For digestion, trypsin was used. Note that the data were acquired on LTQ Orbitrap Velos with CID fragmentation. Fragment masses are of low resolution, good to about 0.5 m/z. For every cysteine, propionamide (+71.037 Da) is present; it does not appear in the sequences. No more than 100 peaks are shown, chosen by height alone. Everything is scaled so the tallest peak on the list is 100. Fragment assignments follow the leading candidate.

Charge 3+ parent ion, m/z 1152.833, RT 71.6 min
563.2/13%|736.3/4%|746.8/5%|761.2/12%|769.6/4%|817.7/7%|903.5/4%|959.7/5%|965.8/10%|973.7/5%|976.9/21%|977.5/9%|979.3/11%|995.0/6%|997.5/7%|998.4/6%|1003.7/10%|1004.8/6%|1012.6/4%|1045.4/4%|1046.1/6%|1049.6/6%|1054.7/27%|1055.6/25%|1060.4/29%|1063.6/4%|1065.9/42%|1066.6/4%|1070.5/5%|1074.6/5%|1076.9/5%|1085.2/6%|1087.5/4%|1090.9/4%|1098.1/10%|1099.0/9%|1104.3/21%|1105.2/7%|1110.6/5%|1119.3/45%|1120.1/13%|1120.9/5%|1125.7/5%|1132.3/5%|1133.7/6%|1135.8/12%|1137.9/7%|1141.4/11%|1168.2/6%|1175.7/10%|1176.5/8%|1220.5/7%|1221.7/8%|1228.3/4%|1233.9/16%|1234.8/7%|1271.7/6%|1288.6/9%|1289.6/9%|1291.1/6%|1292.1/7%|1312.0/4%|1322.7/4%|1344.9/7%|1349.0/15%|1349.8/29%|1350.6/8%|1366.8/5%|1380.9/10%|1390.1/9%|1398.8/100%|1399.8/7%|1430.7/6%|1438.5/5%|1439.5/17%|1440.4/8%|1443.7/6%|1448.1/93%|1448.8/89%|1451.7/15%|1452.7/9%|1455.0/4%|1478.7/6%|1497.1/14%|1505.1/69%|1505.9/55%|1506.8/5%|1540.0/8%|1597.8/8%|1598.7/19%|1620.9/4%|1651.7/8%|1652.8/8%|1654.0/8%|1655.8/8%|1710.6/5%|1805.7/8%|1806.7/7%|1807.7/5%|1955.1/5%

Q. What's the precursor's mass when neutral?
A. 3455.477 Da, where the mass equals 3 times (m/z − 1.00728).

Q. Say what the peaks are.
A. 563.2 [y4+], 769.6 [b7+], 903.5 [y17++], 965.8 [b28+++], 976.9 [b18++], 1003.7 [y19++ or b29+++], 1054.7 [b20++], 1060.4 [b10+ or y30-H2O+++], 1065.9 [b30+++], 1085.2 [y20++], 1104.3 [b31+++], 1119.3 [b21++], 1175.7 [b11+], 1220.5 [y11+], 1233.9 [b24++], 1288.6 [b12+], 1289.6 [b12+ M+1], 1291.1 [b25++], 1344.9 [y25++], 1349.0 [b26++], 1349.8 [y12+], 1430.7 [y13-H2O+], 1448.1 [b28++], 1451.7 [b13+], 1452.7 [b13+ M+1], 1505.1 [b29++], 1597.8 [b30++], 1598.7 [y30++], 1620.9 [y15+], 1651.7 [b15+], 1652.8 [b15+ M+1], 1805.7 [y17+], 1806.7 [y17+ M+1]

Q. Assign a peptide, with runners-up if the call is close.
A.
  YPGEHNAGSFDLYSLGKDGVEGGDDDVVNWDE 99%

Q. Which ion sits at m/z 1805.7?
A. The peak at m/z 1805.7 is the ion y17+, which here means the last 17 residues (GKDGVEGGDDDVVNWDE), charge 1+.

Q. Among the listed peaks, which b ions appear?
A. b7, b11, b12, b13, b15, b18, b20, b21, b24, b25, b26, b28, b29, b30 and b31.

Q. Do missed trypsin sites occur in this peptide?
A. Cleavage was missed after K17, for a total of 1.